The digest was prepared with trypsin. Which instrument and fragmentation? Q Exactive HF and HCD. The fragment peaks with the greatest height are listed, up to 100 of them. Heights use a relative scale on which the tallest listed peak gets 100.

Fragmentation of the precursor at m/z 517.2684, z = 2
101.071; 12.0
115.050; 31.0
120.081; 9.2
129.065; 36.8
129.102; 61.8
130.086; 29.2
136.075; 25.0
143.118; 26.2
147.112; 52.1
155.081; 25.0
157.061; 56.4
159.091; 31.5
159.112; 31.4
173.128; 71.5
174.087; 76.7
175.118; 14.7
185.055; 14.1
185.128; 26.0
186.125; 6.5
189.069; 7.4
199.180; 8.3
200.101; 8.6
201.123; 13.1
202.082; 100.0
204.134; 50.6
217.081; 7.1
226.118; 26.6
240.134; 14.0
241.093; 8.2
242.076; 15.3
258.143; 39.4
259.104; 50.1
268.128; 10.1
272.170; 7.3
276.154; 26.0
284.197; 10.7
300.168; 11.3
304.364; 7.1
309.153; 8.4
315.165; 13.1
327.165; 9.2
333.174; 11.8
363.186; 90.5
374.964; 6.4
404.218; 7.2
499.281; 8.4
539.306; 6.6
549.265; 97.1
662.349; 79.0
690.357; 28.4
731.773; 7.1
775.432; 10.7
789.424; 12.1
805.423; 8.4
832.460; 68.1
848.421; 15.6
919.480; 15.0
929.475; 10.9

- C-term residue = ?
  K, that is, lysine.

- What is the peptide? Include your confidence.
  1. NSGIIWSEK	0.99

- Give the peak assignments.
  202.082 is b2; 549.265 is y4; 363.186 is y3; 662.349 is y5; 174.087 is a2; 832.460 is y7; 129.102 is y1-H2O; 147.112 is y1; 259.104 is b3; 258.143 is y2-H2O; 159.091 is Imm-W; 130.086 is y1-NH3; 276.154 is y2; 242.076 is b3-NH3; 919.480 is y8; 185.055 is b2-NH3; 300.168 is internal-IW; 284.197 is internal-GII; 775.432 is y6; 241.093 is b3-H2O; 217.081 is internal-SE

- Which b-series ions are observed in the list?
  b2 and b3.